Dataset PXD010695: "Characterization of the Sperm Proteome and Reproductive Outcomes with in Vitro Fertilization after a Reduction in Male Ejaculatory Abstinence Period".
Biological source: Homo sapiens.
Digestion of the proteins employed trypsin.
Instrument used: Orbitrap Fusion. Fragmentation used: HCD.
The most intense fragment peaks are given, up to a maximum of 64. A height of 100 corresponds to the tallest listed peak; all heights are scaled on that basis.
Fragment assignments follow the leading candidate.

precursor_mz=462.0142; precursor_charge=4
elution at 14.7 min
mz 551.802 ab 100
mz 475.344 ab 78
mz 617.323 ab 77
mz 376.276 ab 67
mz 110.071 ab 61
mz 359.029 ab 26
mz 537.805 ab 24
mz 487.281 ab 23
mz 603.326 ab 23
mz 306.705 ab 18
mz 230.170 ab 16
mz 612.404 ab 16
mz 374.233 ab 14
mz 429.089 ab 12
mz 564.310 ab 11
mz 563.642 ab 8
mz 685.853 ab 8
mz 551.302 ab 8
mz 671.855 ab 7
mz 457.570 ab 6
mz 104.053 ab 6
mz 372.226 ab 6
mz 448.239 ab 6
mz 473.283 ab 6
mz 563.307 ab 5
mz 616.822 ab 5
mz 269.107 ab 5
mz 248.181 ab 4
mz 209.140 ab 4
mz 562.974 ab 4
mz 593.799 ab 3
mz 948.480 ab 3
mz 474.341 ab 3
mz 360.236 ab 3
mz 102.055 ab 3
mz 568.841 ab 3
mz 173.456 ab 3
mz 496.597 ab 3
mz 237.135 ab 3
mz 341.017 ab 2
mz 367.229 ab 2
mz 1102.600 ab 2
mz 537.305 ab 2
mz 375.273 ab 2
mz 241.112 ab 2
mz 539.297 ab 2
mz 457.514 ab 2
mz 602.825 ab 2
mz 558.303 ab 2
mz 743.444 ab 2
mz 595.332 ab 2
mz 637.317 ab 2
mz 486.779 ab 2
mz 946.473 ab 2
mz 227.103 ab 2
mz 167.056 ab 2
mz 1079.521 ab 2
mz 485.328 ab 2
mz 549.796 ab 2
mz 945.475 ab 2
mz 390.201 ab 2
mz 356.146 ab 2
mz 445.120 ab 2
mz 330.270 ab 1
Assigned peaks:
376.276	y1 +K(tmt)
475.344	y2 +V
612.404	y3 +H
306.705	y3(2+)
743.444	y4 +M
372.226	y4(2+)
549.796	y7(2+) +PEE
390.201	b1 +(tmt)-C(cam)
374.233	b2(2+) +K(tmt)
487.281	b4(2+) +PE
1102.600	b5 +E
551.802	b5(2+)
617.323	b6(2+) +M
685.853	b7(2+) +H
457.570	b7(3+)
457.514	p-H2O(4+)
209.140	internal-HV-CO
227.103	internal-PE
237.135	internal-HV
241.112	internal-MH-CO
269.107	internal-MH
356.146	internal-PEE
102.055	Imm-E
104.053	Imm-M
110.071	Imm-H
230.170	whole tag
Candidates, best first:
#1 (tmt)-C(cam)K(tmt)PEEMHVK(tmt) (prob. 99%)
PTMs: a TMT 6/10/11-plex tag on the N-terminus, carbamidomethylation on C1, a TMT 6/10/11-plex tag on K2 and a TMT 6/10/11-plex tag on K9
Molecular formula: C72[13C]12H140N17[15N]3O21S2
Protein: Beta-defensin 126 (DEFB126, Q9BYW3)
Position in protein: 38-46
Observed mass: 1844.028 Da
Order not shown by the fragments: P3-E4